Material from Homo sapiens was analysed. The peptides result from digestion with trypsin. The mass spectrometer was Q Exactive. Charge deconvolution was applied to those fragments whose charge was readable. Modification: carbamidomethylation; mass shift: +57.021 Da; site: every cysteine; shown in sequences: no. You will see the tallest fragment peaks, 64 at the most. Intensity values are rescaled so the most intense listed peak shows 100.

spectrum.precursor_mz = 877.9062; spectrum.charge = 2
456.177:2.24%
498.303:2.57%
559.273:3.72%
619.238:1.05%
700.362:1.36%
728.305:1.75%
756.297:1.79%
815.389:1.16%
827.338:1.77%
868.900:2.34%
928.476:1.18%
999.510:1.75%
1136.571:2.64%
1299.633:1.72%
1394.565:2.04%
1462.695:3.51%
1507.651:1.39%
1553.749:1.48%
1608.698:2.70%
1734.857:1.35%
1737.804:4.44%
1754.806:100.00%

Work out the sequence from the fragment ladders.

Neutral mass 1753.798 Da (precursor m/z 877.9062, 2+).

Series: y; read from: C-terminus; start: water plus a proton (19.018):
y(n) 498.303: +479.285 = a gap of unknown composition
y(n) 700.362: +202.059 = a gap, perhaps A + M, or D + S
y(n) 815.389: +115.027 = D
y(n) 928.476: +113.087 = L/I
y(n) 999.510: +71.034 = A
y(n) 1136.571: +137.061 = H
y(n) 1299.633: +163.062 = Y
y(n) 1462.695: +163.062 = Y
What is left from the last y ion to MH+: 292.11 = a gap, perhaps E + Y

b ions in order from the N-terminus, measured from a proton (1.007):
b(n) 456.177: +455.170 = a gap of unknown composition
b(n) 619.238: +163.061 = Y
b(n) 756.297: +137.059 = H
b(n) 827.338: +71.041 = A
b(n) 1394.565: +567.227 = a gap of unknown composition
b(n) 1507.651: +113.086 = L/I
b(n) 1608.698: +101.047 = T
From the end of the b ladder to the whole peptide (MH+, less water): 128.10 = K

Across the two ladders, b 1394.565 to the complement of y 498.303: 137.06 = H

These singly charged ions give only part of the sequence: [292.11]YYHALD[202.059]HLTK. Each L may be isoleucine.

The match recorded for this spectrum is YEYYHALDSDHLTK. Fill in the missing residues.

YE weighs 292.106, for the gap of 292.11.
SD weighs 202.059, for the gap of 202.059.
The whole peptide comes to 1753.795 Da, against 1753.798 measured.

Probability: 0.99
Fragment assignments: y4 498.30 | y6 700.36 | y7 815.39 | y8 928.48 | y9 999.51 | y10 1136.57 | y11 1299.63 | y12 1462.70 | b3 456.18 | b4 619.24 | b5 756.30 | b6 827.34 | b11 1394.57 | b12 1507.65 | b13 1608.70 | a5 728.31 | p-18^2+ 868.90 | p 1754.81